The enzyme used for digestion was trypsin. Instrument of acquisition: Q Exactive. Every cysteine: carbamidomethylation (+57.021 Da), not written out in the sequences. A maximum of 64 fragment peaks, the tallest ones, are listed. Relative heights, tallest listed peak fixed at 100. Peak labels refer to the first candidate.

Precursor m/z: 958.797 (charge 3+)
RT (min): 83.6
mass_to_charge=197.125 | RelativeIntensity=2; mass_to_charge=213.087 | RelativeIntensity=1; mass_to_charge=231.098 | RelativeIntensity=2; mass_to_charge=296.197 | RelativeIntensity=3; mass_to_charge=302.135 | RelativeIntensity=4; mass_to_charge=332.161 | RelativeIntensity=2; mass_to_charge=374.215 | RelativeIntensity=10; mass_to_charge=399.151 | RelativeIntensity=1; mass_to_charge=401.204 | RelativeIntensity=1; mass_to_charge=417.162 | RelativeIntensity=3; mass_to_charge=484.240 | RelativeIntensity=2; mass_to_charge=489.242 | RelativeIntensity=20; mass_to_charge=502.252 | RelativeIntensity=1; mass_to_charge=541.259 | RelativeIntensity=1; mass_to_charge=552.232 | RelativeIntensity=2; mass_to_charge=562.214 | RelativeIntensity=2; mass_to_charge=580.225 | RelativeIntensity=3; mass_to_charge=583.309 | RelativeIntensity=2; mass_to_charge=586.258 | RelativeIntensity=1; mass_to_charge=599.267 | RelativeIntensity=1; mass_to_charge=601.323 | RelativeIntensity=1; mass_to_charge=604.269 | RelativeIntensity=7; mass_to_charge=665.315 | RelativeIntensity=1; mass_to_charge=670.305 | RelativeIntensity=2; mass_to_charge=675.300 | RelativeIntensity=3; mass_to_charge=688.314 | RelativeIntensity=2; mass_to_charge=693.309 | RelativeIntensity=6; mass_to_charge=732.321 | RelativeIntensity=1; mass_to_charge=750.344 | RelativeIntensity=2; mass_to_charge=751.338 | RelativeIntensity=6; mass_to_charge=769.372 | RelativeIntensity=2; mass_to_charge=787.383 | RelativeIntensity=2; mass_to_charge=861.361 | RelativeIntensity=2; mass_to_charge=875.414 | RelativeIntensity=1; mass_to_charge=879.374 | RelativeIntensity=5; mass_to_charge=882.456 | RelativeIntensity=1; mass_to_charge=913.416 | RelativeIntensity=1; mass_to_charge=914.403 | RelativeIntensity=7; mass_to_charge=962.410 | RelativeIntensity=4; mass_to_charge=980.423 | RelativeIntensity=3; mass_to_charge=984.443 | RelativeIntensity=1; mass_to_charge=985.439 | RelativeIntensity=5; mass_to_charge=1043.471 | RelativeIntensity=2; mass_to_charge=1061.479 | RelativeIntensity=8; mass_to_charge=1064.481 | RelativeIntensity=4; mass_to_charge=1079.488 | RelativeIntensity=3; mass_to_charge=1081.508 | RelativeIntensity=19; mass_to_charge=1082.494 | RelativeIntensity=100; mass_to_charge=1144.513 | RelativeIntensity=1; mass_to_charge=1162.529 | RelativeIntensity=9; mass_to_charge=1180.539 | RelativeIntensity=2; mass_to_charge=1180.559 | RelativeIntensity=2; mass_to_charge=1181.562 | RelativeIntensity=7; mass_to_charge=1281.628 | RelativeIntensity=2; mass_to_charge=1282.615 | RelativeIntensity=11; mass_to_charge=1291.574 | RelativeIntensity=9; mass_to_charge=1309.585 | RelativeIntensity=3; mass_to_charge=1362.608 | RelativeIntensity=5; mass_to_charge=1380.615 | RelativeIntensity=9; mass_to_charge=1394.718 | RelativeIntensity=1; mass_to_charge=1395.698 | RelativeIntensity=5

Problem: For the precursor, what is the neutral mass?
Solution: That works out to 2873.369 Da: (m/z − 1.00728) × 3.

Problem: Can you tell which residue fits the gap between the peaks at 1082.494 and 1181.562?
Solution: Difference 99.068, in line with valine (V) (residue mass 99.068).

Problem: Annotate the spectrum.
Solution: 374.215 y3 +AQR; 489.242 y4 +D; 604.269 y5 +N[+0.9840]; 751.338 y6 +F; 914.403 y7 +Y; 985.439 y8 +A; 1082.494 y9 +P; 1181.562 y10 +V; 1282.615 y11 +T; 1395.698 y12 +I; 302.135 b3 +TAE; 417.162 b4 +D; 580.225 b5 +Y; 693.309 b6 +L; 879.374 b8 +GE; 980.423 b9 +T; 1079.488 b10 +V; 1180.539 b11 +T; 1309.585 b12 +E; 1380.615 b13 +A; 586.258 y5-H2O; 1064.481 y9-H2O; 399.151 b4-H2O; 562.214 b5-H2O; 675.300 b6-H2O; 732.321 b7-H2O; 861.361 b8-H2O; 962.410 b9-H2O; 1061.479 b10-H2O; 1162.529 b11-H2O; 1291.574 b12-H2O; 1362.608 b13-H2O; 552.232 a5; 665.315 a6; 213.087 int ET-H2O; 231.098 int ET; 332.161 int PAY; 401.204 int LGET

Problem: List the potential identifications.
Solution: TAEDYLGETVTEAVITVPAYFN[+0.9840]DAQR
Est. probability: 98%

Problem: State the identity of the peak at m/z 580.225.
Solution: The peak at m/z 580.225 belongs to b5, i.e. the first 5 residues (TAEDY), charge 1+.

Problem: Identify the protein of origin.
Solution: Chaperone protein DnaK (dnaK, A0A0B7GVT9, Treponema phagedenis), residues 123 to 148; it is shared, with other genes numbering 1.